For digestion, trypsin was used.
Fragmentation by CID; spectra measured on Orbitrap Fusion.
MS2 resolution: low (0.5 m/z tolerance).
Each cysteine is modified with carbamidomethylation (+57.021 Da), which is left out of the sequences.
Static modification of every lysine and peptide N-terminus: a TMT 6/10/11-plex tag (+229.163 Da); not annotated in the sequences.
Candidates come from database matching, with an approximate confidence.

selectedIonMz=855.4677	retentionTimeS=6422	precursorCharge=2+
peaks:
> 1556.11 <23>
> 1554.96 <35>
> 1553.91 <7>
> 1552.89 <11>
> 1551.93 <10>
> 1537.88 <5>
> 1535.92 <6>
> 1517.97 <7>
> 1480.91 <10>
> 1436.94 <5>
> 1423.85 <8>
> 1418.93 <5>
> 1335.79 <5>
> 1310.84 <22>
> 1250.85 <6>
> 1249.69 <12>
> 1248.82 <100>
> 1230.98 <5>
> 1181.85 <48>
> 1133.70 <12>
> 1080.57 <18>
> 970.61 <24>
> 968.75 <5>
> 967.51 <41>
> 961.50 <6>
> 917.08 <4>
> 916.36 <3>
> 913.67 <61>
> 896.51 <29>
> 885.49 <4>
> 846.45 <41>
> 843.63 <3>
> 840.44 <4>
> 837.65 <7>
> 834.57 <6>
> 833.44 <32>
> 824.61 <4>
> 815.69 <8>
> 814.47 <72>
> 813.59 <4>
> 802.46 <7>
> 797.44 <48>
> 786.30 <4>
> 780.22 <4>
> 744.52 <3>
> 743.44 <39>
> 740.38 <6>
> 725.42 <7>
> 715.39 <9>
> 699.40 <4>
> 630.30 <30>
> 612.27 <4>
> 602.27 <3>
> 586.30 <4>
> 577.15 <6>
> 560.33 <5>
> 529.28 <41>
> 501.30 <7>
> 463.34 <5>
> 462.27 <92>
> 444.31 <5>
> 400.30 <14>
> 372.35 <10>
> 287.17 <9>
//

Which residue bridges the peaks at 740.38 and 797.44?
Here the gap is 57.06, a match for glycine (G) with its residue mass of 57.02.

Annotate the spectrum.
287.17 -> b1, 372.35 -> a2, 400.30 -> b2, 444.31 -> y4-18, 462.27 -> y4, 463.34 -> y4 isotope, 501.30 -> a3, 529.28 -> b3, 560.33 -> y5-17, 612.27 -> b4-18, 630.30 -> b4, 715.39 -> a5, 725.42 -> b5-18, 740.38 -> y6, 743.44 -> b5, 744.52 -> b5 isotope, 797.44 -> y7, 814.47 -> b6, 846.45 -> precursor-18(2+), 885.49 -> a7, 896.51 -> y8, 913.67 -> b7, 967.51 -> y9, 970.61 -> b8, 1080.57 -> y10, 1133.70 -> b9, 1181.85 -> y11, 1248.82 -> b10, 1249.69 -> b10 isotope, 1310.84 -> y12, 1335.79 -> b11, 1423.85 -> y13, 1517.97 -> b13-18, 1535.92 -> b13

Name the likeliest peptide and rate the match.
GLETLAVGYDSTVR (0.99)

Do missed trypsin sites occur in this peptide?
No, none.

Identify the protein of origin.
DNA-directed RNA polymerase subunit (PAPYR_4329, A0ABQ8UK52), residues 1119 to 1132.